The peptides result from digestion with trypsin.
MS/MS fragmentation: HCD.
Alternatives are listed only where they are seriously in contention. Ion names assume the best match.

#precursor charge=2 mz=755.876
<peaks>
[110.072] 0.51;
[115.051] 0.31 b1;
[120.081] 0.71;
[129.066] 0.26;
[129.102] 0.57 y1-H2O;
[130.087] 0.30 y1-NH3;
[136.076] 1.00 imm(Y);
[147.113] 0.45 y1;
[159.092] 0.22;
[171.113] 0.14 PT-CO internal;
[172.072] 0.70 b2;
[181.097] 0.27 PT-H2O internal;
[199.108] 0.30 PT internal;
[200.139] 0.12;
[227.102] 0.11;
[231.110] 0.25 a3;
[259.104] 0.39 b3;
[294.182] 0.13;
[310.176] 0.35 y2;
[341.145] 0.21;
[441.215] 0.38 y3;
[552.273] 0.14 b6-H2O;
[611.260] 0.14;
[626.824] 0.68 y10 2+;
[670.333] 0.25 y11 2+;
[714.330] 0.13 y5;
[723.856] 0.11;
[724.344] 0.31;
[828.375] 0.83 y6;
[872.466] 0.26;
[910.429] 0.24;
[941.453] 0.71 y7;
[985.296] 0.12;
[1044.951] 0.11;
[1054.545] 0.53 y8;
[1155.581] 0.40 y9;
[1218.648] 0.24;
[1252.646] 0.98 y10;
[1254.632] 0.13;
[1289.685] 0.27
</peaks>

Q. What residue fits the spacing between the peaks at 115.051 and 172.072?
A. Spacing 57.021 -> glycine (G), residue mass 57.021.

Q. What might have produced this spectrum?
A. [Carbamyl]-AGSPTLLNC[Carbamidomethyl]LMYK
Probability: 0.99
Competing matches: none

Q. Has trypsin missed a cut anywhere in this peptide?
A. No.